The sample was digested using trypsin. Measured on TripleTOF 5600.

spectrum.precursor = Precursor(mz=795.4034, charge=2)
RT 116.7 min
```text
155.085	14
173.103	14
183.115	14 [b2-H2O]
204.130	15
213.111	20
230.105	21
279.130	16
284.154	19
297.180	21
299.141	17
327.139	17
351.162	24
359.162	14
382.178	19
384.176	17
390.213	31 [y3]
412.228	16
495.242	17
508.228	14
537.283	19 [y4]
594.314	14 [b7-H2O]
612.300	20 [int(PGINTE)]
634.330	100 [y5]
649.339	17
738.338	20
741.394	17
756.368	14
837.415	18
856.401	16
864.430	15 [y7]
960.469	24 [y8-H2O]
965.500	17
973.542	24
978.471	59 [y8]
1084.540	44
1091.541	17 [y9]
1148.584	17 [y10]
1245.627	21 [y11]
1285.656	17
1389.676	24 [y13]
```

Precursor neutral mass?
That works out to 1588.792 Da: (m/z − 1.00728) × 2.

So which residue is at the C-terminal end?
K = lysine.

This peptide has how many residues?
It has 15 residues.

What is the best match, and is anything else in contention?
- VTSGPGINTEPFWGK (0.99)